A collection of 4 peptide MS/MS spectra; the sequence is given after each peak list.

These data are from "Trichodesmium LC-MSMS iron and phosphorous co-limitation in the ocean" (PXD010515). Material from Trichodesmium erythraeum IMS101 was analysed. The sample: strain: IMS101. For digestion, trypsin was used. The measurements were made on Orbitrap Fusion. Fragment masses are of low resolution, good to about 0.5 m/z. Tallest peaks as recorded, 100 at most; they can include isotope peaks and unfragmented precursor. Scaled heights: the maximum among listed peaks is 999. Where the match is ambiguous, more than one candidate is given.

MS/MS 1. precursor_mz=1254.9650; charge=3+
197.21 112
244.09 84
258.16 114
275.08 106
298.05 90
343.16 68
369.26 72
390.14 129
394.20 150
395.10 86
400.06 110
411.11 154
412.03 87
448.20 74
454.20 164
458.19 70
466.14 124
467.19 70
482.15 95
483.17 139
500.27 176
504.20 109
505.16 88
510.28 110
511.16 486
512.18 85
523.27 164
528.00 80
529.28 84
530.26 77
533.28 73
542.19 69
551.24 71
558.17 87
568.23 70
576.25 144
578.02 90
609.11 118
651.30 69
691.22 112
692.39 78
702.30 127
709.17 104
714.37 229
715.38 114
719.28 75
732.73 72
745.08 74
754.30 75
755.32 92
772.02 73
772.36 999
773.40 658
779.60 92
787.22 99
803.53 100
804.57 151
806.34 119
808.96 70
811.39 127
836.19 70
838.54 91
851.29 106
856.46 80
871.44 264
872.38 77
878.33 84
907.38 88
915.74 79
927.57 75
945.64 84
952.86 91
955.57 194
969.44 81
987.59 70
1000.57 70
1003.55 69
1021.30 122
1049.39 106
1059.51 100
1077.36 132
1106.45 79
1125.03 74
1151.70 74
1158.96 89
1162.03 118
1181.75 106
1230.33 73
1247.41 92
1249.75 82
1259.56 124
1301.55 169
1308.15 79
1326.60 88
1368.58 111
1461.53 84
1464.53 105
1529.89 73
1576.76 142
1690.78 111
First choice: QGENVGTGLLDYPVLM[Oxidation]AADILLYDADKVPVGEDQK
How sure: fairly high
Modifications: oxidation on M16; Elemental formula: C166H264N40O57S; Taxon: Trichodesmium erythraeum; Observed mass: 3761.873 Da; Residues whose order the peaks leave open: Q1-L9, D11-L21, L22-K27, P29-V30, G31-E32, Q34-K35
Peak identities: 772.36 y7, 511.16 b5-17, 871.44 y8, 500.27 a5 or y9(2+), 411.11 b4-18, 576.25 y5, 1576.76 y14, 390.14 y3, 258.16 y2-17, 510.28 b5-18, 275.08 y2, 755.32 y7-17, 298.05 b3-17, 1326.60 b13-18, 512.18 b5-17 13C, 1249.75 y23-18(2+), 969.44 b10, 856.46 b9, 872.38 y8 13C, 754.30 y7-18, 1151.70 y21-18(2+), 568.23 b6-17

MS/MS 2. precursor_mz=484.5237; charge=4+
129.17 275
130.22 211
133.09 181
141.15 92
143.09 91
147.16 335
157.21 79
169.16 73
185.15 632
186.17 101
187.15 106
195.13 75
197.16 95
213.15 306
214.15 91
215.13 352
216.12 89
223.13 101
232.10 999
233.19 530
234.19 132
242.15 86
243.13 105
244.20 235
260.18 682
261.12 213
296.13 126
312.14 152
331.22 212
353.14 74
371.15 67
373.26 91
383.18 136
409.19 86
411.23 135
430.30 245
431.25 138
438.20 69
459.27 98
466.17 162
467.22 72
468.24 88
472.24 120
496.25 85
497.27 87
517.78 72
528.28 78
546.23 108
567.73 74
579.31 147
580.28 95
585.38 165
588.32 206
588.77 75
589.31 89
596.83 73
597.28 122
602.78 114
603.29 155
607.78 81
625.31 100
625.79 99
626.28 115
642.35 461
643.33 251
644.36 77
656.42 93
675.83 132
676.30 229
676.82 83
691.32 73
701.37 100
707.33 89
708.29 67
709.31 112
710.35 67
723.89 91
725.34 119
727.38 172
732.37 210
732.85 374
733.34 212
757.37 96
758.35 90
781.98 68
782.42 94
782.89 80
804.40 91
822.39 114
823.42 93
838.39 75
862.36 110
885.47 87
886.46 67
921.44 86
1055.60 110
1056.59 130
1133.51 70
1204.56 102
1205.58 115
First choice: IVC[Carbamidomethyl]VLTGHGLKDPDVAIK
How sure: high
Modifications: carbamidomethylation on C3; Elemental formula: C86H147N23O25S; Taxon: Trichodesmium erythraeum; Observed mass: 1934.066 Da; Residues whose order the peaks leave open: I1-V2, G9-L10, P13-D14
Peak identities: 260.18 y2, 185.15 a2, 642.35 y6, 732.85 y14(2+), 147.16 y1, 213.15 b2, 643.33 y6 13C, 430.30 y4, 331.22 y3, 585.38 b5, 675.83 y13(2+), 472.24 b4, 1055.60 y10, 862.36 b8-18 or y16(2+), 243.13 y2-17, 625.79 y12(2+), 757.37 y7, 782.42 y15(2+), 373.26 b3, 885.47 y8, 242.15 y2-18, 195.13 b2-18, 838.39 b16(2+), 596.83 y11(2+)

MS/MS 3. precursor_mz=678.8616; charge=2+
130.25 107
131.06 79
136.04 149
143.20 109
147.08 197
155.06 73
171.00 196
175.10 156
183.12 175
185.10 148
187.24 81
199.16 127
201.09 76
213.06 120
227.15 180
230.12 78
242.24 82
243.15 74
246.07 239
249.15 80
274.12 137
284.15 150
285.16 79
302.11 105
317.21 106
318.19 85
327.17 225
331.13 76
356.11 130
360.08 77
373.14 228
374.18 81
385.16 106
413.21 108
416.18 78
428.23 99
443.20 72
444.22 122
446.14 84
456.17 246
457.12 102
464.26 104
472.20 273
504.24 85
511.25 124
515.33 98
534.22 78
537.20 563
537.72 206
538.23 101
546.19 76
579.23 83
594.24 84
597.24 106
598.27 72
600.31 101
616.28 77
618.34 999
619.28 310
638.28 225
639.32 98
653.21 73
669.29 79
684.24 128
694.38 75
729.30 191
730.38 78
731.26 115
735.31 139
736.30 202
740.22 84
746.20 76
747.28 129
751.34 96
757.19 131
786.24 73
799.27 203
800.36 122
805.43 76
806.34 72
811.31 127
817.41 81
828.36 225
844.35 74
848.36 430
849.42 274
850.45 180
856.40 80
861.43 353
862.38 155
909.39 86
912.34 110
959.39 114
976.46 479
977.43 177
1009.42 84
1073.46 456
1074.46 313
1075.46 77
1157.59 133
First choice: LGLPDNEPGFAVK
How sure: high
Modifications: none; Elemental formula: C62H97N15O19; Taxon: Trichodesmium erythraeum; Observed mass: 1355.709 Da; Residues whose order the peaks leave open: L1-G2, P8-G9
Peak identities: 618.34 y6, 537.20 y10(2+), 976.46 y9, 1073.46 y10, 861.43 y8, 1074.46 y10 13C, 619.28 y6 13C, 246.07 y2, 147.08 y1, 171.00 b2, 977.43 y9 13C, 862.38 y8 13C, 284.15 b3, 747.28 y7, 959.39 y9-17, 317.21 y3, 464.26 y4, 504.24 y5-17, 844.35 y8-17

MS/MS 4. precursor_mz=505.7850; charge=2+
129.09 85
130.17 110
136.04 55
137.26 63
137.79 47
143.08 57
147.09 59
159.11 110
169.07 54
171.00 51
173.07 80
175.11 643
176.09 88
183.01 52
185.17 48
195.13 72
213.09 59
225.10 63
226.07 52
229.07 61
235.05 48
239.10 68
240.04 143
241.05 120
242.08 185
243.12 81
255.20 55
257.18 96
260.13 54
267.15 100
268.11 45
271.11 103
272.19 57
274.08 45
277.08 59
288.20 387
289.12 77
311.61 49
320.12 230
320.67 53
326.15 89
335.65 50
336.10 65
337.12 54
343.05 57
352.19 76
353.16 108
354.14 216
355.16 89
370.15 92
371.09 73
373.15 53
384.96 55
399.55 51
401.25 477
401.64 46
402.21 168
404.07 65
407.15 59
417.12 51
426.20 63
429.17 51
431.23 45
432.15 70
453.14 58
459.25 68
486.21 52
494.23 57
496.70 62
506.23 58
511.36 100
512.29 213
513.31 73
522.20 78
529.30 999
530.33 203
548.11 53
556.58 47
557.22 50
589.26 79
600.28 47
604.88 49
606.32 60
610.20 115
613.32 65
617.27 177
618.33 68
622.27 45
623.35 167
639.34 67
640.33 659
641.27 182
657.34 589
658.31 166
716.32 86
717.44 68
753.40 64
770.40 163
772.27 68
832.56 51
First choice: [Gln->pyro-Glu]-QELQQLLR
How sure: high
Modifications: cyclisation to pyroglutamate on the N-terminus; Elemental formula: C44H75N13O14; Taxon: Trichodesmium erythraeum; Observed mass: 1009.555 Da; Residues whose order the peaks leave open: Q1-E2
Peak identities: 529.30 y4, 640.33 y5-17, 175.11 y1, 657.34 y5, 401.25 y3, 288.20 y2, 354.14 b3, 512.29 y4-17, 530.33 y4 13C, 641.27 y5-17 13C, 658.31 y5 13C, 770.40 y6, 241.05 b2, 610.20 b5, 271.11 y2-17, 326.15 a3, 513.31 y4-17 13C, 336.10 b3-18, 753.40 y6-17, 213.09 a2